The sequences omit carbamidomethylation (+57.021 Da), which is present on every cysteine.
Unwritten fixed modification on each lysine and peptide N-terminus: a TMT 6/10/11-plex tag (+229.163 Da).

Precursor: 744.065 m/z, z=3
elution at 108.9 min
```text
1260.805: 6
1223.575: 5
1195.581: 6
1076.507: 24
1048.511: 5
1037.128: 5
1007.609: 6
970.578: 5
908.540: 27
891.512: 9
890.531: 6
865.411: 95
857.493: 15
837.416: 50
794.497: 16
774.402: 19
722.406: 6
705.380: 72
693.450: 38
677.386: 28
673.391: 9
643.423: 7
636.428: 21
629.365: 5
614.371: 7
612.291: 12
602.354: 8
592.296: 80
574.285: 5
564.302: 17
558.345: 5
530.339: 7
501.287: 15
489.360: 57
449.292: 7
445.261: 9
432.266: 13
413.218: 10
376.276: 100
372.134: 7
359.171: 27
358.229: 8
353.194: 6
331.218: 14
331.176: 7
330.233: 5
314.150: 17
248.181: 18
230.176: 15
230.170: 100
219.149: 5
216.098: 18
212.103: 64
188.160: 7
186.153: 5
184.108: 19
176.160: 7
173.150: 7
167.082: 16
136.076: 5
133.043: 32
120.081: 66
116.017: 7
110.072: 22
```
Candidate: TTCLCPNFVNTGFIK, probability 99%
Formula: C94[13C]8H162N22[15N]2O27S2
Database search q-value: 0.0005
Residues the ladder does not order: P6-N7
Labelled peaks: 376.276 = y1, 489.360 = y2, 636.428 = y3, 693.450 = y4, 794.497 = y5, 908.540 = y6, 1007.609 = y7, 331.218 = b1, 432.266 = b2, 592.296 = b3, 705.380 = b4, 865.411 = b5, 1076.507 = b7, 1223.575 = b8, 890.531 = y6-H2O, 891.512 = y6-NH3, 574.285 = b3-H2O, 564.302 = a3, 677.386 = a4, 837.416 = a5, 1048.511 = a7, 1195.581 = a8, 184.108 = int. PN-CO, 212.103 = int. PN, 216.098 = int. NT, 359.171 = int. PNF, 372.134 = int. CPN, 120.081 = imm(F), 133.043 = imm(C(cam)), 230.170 = cleaved tag

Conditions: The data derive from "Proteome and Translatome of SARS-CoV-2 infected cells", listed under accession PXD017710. Species of origin: Homo sapiens. Recorded for this sample: run type: fraction series; material: cells; fraction: 8. The enzyme used for digestion was trypsin. Acquisition: HCD on Q Exactive HF.